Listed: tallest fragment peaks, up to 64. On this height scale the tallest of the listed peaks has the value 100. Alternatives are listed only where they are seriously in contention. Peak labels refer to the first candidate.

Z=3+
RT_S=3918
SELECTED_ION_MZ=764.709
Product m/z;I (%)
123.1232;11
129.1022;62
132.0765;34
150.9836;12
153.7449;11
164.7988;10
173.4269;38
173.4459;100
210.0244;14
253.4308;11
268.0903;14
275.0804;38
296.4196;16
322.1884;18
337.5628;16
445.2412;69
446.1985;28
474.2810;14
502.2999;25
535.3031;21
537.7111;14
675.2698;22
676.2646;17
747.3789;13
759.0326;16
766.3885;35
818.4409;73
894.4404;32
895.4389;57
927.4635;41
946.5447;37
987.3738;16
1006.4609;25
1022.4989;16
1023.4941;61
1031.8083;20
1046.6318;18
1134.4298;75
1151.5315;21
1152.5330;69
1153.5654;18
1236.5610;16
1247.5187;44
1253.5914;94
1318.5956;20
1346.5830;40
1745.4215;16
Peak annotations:
445.2412 y4
818.4409 y7
946.5447 y8
446.1985 b4
675.2698 b7
1134.4298 b12
1247.5187 b13
1346.5830 b14
129.1022 y1-H2O
987.3738 b11-H2O
1318.5956 a14
759.0326 precursor-NH3³⁺
502.2999 int(KPLY)
Suggested sequence: RSSDGGDGEGSELVKPLYPSNK [very likely, 90%]
Chemical formula: C96H154N28O37
Theoretical neutral mass: 2291.1030 Da
Species: Mus musculus
Order not shown by the fragments: R1-D4, G5-D7, G8-E12, P16-Y18, P19-K22

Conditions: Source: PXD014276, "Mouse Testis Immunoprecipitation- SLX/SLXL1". The sample was prepared from Mus musculus. Immunoprecipitation of SLX/SLXL1 from mouse testis lysate followed by mass spectrometry. Testes from wild type, Slx knockout, Slxl1 knockout and double knockout males were compared to identify interacting proteins. Conditions of this sample: material: testis lysate; treatment: SLX/SLXL1 antibody immunoprecipitation. The proteins had been digested by trypsin. Tandem mass spectra were obtained by HCD.